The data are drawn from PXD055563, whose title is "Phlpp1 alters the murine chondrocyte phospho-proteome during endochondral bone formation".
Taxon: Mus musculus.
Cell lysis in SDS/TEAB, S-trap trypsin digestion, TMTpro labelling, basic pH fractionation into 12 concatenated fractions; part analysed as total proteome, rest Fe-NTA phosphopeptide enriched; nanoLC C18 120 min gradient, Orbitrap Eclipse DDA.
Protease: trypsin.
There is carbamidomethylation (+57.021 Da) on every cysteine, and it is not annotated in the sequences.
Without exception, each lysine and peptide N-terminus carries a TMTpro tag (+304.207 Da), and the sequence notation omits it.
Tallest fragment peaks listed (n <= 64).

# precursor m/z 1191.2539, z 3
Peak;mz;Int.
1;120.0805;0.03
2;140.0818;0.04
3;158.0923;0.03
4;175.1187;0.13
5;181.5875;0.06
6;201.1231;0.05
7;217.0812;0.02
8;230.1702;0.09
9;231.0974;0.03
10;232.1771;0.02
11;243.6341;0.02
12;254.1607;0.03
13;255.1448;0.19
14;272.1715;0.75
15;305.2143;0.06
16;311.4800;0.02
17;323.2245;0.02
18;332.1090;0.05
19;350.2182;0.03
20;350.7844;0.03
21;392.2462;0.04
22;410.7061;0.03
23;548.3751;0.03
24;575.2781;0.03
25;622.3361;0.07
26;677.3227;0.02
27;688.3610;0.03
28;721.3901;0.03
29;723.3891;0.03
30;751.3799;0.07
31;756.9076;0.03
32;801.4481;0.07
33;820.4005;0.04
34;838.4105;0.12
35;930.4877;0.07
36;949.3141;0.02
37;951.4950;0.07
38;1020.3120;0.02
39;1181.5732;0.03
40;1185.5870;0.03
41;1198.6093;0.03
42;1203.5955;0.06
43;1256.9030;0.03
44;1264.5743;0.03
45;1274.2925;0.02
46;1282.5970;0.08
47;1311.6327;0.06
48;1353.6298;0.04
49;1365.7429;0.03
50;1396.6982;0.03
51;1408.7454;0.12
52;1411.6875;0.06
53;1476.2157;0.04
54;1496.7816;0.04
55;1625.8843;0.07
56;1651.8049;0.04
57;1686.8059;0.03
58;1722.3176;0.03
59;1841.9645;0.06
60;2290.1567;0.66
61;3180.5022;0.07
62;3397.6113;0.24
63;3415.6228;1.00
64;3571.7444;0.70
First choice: STEESLSEDAFTESELSPIREELLSSEPR (0.99)
Formula: C145[13C]7H244N36[15N]2O60; Theoretical neutral mass: 3570.7386 Da; Explained intensity: 68%; Bond coverage: 16 of 28; Protein match: Oxidation resistance protein 1 (Oxr1, Q4KMM3); Location: 330-358; Protein's organism: Mus musculus; Precursor neutral mass: 3570.740 Da
Fragment annotation:
* 120.0805 = immonium F
* 158.0923 = y1-NH3
* 175.1187 = y1
* 201.1231 = int(SL)
* 217.0812 = int(ES)
* 231.0974 = int(TE)
* 254.1607 = y2-H2O
* 255.1448 = y2-NH3
* 272.1715 = y2
* 305.2143 = whole tag
* 332.1090 = int(SED)
* 392.2462 = b1
* 575.2781 = y5
* 622.3361 = b3
* 688.3610 = y6
* 723.3891 = a4
* 751.3799 = b4
* 756.9076 = y13(2+)
* 801.4481 = y7
* 820.4005 = b5-H2O
* 838.4105 = b5
* 930.4877 = y8
* 951.4950 = b6
* 1185.5870 = parent-NH3(3+)
* 1198.6093 = y10-NH3
* 1264.5743 = b9-H2O
* 1282.5970 = b9
* 1353.6298 = b10
* 1408.7454 = y12-NH3
* 1625.8843 = y14
* 1841.9645 = y16
* 2290.1567 = y20
* 3180.5022 = y28
* 3397.6113 = b28
* 3571.7444 = parent